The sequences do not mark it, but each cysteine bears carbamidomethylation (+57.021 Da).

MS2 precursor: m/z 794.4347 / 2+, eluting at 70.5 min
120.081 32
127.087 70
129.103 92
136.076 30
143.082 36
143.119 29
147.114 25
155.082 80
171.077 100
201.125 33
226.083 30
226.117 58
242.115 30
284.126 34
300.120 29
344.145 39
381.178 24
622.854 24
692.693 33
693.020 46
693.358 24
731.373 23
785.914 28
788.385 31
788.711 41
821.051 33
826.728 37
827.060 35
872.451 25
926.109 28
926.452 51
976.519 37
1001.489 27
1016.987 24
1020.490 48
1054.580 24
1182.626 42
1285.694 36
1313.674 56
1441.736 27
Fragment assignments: 129.103 is y1-H2O; 147.114 is y1; 201.125 is a2; 344.145 is b3; 622.854 is y10++; 731.373 is y6-NH3; 785.914 is prec-NH3++; 1054.580 is b9; 1182.626 is b10; 1313.674 is b11; 1441.736 is b12
Peptide: VEDILNRITQMQK, probability 0.90
Modifications: none
Precursor error: +6.2 ppm
Matched intensity: 27%
Bonds covered: 5 of 12
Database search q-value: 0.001
Source protein: Collagen alpha-3(VI) chain isoform X2 (COL6A3, A0A6J0UD58)
Location: 1865-1877
Protein's organism: Pogona vitticeps
Precursor neutral mass: 1586.855 Da

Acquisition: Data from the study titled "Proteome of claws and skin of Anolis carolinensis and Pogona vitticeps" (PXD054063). Species in the dataset: Anolis carolinensis and Pogona vitticeps. Sample conditions: material: back skin. Digestion: trypsin. Fragmentation by HCD; spectra measured on Orbitrap Exploris 480.